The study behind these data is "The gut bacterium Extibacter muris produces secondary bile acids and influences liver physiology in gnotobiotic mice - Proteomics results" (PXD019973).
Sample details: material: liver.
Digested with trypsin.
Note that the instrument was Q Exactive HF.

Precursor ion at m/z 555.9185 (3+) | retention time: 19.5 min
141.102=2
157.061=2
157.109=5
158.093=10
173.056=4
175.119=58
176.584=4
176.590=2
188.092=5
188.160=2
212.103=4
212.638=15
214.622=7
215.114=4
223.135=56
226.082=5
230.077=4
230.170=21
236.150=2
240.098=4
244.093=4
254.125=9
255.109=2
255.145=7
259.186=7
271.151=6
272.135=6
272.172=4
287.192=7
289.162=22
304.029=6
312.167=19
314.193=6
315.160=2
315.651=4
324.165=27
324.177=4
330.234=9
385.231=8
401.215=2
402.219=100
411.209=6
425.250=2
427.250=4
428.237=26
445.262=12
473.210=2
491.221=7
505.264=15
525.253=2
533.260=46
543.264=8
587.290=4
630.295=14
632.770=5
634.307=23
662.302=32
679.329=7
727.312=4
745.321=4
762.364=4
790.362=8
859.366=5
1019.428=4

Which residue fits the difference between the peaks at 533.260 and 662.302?
gap=129.042; residue=glutamate (E); residue mass=129.043

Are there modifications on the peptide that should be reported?
Yes, specifically a TMT 6/10/11-plex tag on the N-terminus.

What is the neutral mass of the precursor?
The neutral mass is 1664.734 Da, from (m/z − 1.00728) × 3.

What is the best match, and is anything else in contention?
(+229.16)-GDMEQNDSDNRR
How sure: 0.99
Not ruled out: none close

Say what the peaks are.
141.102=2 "?"
157.061=2 "?"
157.109=5 "y1-18"
158.093=10 "y1-17"
173.056=4 "?"
175.119=58 "y1"
176.584=4 "?"
176.590=2 "?"
188.092=5 "?"
188.160=2 "?"
212.103=4 "?"
212.638=15 "?"
214.622=7 "y3-17^2"
215.114=4 "?"
223.135=56 "y3^2"
226.082=5 "?"
230.077=4 "internal ND"
230.170=21 "intact tag"
236.150=2 "?"
240.098=4 "?"
244.093=4 "?"
254.125=9 "?"
255.109=2 "?"
255.145=7 "?"
259.186=7 "?"
271.151=6 "internal NR"
272.135=6 "y4-17^2"
272.172=4 "?"
287.192=7 "b1"
289.162=22 "?"
304.029=6 "?"
312.167=19 "?"
314.193=6 "y2-17"
315.160=2 "y5-18^2"
315.651=4 "y5-17^2"
324.165=27 "y5^2"
324.177=4 "?"
330.234=9 "?"
385.231=8 "?"
401.215=2 "?"
402.219=100 "b2"
411.209=6 "?"
425.250=2 "?"
427.250=4 "y3-18"
428.237=26 "y3-17"
445.262=12 "y3"
473.210=2 "internal SDNR"
491.221=7 "?"
505.264=15 "a3"
525.253=2 "?"
533.260=46 "b3"
543.264=8 "y4-17"
587.290=4 "?"
630.295=14 "y5-17"
632.770=5 "y10^2"
634.307=23 "a4"
662.302=32 "b4"
679.329=7 "?"
727.312=4 "?"
745.321=4 "y6-17"
762.364=4 "a5"
790.362=8 "b5"
859.366=5 "y7-17"
1019.428=4 "b7"

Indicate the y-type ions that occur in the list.
y1, y3, y5 and y10.

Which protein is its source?
Ras GTPase-activating protein-binding protein 2 (G3bp2, P97379), residues 312 to 323.

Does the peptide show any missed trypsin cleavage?
1 altogether: after R11.

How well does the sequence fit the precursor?
Since the calculated m/z is 555.9198, the error works out to -2.3 ppm.